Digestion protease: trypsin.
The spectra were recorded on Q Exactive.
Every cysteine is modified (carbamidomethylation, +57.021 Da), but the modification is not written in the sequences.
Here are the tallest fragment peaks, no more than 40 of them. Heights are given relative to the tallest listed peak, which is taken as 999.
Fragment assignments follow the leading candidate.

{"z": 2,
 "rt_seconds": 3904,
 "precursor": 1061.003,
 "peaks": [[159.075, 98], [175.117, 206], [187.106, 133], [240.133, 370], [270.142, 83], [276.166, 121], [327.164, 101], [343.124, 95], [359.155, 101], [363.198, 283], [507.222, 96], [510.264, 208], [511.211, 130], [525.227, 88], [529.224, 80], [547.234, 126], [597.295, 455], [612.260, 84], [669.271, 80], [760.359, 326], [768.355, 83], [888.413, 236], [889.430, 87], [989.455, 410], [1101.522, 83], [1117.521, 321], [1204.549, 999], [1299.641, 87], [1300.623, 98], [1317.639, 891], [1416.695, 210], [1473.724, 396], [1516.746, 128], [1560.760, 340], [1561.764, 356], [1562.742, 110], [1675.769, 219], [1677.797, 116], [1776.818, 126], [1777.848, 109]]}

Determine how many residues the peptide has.
20 residues long.

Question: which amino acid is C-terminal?
Arginine [R].

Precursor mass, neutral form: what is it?
A neutral mass of 2119.991 Da follows from (m/z − 1.00728) × 2.

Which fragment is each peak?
[(175.117, "y1 +R"), (276.166, "y2 +T"), (363.198, "y3 +S"), (510.264, "y4 +F"), (597.295, "y5 +S"), (760.359, "y6 +Y"), (888.413, "y7 +Q"), (989.455, "y8 +T"), (1117.521, "y9 +Q"), (1204.549, "y10 +S"), (1317.639, "y11 +L"), (1416.695, "y12 +V"), (1473.724, "y13 +G"), (1560.760, "y14 +S"), (1675.769, "y15 +D"), (1776.818, "y16 +T"), (159.075, "b2 +GT"), (1299.641, "y11-H2O"), (1300.623, "y11-NH3"), (240.133, "b3-H2O"), (327.164, "b4-H2O"), (187.106, "int(VS)"), (359.155, "int(DSGV)"), (1561.764, "y14 isotope")]

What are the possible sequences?
GTVSTDSGVLSQTQYSFSTR, confident, 99%

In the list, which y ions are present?
y1, y2, y3, y4, y5, y6, y7, y8, y9, y10, y11, y12, y13, y14, y15 and y16.